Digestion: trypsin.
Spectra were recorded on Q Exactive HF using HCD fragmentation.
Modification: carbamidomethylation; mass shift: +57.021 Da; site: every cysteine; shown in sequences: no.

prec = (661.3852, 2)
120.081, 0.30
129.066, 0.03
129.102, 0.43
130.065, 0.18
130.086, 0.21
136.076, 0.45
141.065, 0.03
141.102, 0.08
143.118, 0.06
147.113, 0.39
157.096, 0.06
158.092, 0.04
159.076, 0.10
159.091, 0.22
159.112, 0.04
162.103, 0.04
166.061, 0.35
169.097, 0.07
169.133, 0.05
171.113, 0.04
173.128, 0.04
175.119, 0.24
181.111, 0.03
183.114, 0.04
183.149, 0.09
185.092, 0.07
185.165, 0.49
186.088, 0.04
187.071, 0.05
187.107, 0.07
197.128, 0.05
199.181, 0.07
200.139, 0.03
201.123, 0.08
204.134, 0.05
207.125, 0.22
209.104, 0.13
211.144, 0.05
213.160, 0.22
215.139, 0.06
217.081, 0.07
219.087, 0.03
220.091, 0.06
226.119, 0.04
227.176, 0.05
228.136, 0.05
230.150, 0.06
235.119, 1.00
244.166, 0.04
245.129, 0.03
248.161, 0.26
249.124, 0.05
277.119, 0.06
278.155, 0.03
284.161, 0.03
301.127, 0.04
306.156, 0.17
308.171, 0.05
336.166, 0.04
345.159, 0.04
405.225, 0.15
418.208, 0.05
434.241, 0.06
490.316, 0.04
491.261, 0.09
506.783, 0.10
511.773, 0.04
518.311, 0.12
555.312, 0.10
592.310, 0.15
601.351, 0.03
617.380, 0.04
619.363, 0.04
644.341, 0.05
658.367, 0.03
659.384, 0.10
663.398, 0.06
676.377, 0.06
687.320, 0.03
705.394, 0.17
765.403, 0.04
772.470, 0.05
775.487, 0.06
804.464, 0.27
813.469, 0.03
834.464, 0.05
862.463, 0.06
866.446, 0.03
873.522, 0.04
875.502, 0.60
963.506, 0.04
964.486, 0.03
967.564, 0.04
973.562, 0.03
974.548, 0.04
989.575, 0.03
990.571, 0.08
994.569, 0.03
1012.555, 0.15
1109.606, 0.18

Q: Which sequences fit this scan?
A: VLPHAVITGWTK (firm)

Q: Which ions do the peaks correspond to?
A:
147.113	y1
248.161	y2
434.241	y3
491.261	y4
592.310	y5
705.394	y6
804.464	y7
875.502	y8
1012.555	y9
506.783	y9++
1109.606	y10
555.312	y10++
213.160	b2
518.311	b5
617.380	b6
129.102	y1-H2O
130.086	y1-NH3
230.150	y2-H2O
185.165	a2
490.316	a5
306.156	internal PHA
308.171	internal HAV
345.159	internal TGW
405.225	internal PHAV
159.091	imm W

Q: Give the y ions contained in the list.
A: y1, y2, y3, y4, y5, y6, y7, y8, y9 and y10.

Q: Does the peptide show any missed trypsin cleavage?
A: Missed cleavages: none.

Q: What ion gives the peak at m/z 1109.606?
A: mz=1109.606; ion=y10; description=the last 10 residues (PHAVITGWTK), charge 1+

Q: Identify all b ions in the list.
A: b2, b5 and b6.